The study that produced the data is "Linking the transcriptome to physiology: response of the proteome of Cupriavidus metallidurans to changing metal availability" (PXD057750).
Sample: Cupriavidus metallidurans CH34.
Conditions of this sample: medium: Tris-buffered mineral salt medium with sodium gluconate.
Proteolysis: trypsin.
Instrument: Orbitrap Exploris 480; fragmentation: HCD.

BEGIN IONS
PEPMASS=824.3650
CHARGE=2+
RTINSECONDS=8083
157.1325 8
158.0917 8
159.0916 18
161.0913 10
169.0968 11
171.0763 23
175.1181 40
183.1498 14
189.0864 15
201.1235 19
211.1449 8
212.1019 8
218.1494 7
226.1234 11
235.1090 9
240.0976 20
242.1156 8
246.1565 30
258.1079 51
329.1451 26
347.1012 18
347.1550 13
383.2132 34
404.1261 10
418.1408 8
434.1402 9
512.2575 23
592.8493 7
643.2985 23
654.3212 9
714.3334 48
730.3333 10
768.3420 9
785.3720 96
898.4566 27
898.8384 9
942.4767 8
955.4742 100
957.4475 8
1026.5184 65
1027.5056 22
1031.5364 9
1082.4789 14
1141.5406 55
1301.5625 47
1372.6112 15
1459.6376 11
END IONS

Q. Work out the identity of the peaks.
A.
175.1181	y1 +R
246.1565	y2 +A
383.2132	y3 +H
512.2575	y4 +E
643.2985	y5 +M
714.3334	y6 +A
785.3720	y7 +A
898.4566	y8 +L
955.4742	y9 +G
1026.5184	y10 +A
1141.5406	y11 +D
1301.5625	y12 +C[+57.0215]
1372.6112	y13 +A
1459.6376	y14 +S
730.3333	y14²⁺
189.0864	b2 +ST
347.1550	b4 +SA
158.0917	y1-NH3
768.3420	y7-NH3
171.0763	b2-H2O
258.1079	b3-H2O
329.1451	b4-H2O
161.0913	a2
347.1012	internal-AC[+57.0215]D
404.1261	internal-C[+57.0215]DAG
418.1408	internal-AC[+57.0215]DA

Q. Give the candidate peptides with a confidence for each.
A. STSAC[+57.0215]DAGLAAMEHAR
Reliability: confident, 99%

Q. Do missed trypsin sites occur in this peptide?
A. No missed sites.

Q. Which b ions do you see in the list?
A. b2 and b4.

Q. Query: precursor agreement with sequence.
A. Compared with the calculated m/z (824.3643), the error amounts to +0.8 ppm.

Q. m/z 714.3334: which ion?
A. The ion y6 gives the peak at m/z 714.3334; it corresponds to the last 6 residues (AMEHAR), charge 1+.